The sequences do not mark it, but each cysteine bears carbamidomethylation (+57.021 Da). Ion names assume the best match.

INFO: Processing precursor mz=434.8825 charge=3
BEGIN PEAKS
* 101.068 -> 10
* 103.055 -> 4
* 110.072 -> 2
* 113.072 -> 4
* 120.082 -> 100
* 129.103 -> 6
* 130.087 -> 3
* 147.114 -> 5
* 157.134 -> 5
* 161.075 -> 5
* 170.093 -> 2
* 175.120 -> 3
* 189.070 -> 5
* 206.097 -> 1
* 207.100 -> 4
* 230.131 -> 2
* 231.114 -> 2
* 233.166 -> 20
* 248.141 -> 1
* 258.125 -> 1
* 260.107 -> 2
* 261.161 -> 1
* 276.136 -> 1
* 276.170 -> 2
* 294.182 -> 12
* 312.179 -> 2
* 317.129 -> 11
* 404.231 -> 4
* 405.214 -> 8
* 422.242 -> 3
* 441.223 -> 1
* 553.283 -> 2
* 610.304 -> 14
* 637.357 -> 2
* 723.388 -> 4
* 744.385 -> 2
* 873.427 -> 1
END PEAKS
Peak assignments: {"175.120": "y1", "312.179": "y2", "441.223": "y3", "744.385": "y6", "873.427": "y7", "157.134": "a2", "110.072": "imm(H)", "120.082": "imm(F)"}
Best match: AINMEGFVEHR
Chance of being right: 0.99
PTMs: none
Precursor error: +5.4 ppm
Cleavages seen: 5 of 10
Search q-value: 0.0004
Observed mass: 1301.626 Da
Order not fixed by the main ion series: A1-M4, G6-V8
Apparently also in the isolation window: FLGMQFK (2+), giving y1 147.114, b2 261.161, y2 294.182, y3 422.242, y4 553.283, y5 610.304, y6 723.388

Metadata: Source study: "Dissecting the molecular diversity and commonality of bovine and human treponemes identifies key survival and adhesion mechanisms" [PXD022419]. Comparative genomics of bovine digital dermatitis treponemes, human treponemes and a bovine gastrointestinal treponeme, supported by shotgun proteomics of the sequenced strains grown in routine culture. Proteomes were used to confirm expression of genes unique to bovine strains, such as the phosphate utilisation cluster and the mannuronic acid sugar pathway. Experimental condition: organism: Treponema sp. T19; material: cell pellet. The digestion used trypsin. Instrument: Q Exactive.